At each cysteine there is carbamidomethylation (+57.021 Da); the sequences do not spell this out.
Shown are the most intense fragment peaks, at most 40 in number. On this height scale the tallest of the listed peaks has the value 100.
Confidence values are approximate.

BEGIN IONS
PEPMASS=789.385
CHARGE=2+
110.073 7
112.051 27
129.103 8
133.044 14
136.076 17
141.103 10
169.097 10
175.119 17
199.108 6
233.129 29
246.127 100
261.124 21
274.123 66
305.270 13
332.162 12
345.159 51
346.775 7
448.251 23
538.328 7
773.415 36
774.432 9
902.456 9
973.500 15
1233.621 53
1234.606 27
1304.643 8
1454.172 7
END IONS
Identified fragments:
133.044  a1
136.076  imm. Y
141.103  int AP-28
169.097  int AP
175.119  y1
233.129  int PY-28
246.127  a2
261.124  int PY
274.123  b2
332.162  int APY
345.159  b3
448.251  y4
773.415  y7
902.456  y8
973.500  y9
1233.621  y11
1304.643  y12
Candidate: CLAPYAEPIDTATR
ID confidence: 99%
Molecular formula: C68H108N18O23S
Explained intensity: 81%
Bonds covered: 7 of 13
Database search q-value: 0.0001
Species: Cupriavidus necator
Observed mass: 1576.755 Da

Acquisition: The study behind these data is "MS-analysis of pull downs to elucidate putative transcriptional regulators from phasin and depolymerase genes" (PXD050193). This sample is of Cupriavidus necator H16 origin. Sample details: strain: Re2058/pCB113 (derived from H16); material: promoter pull-down eluate from crude protein extract; medium: mineral salts medium with canola oil and urea; treatment: promoter DNA pull-down. Proteins were subjected to digestion with trypsin. What were the spectra measured on? Q Exactive HF. Peaks come from MaxQuant's processed lists, in which most multiply charged fragments are given as 1+.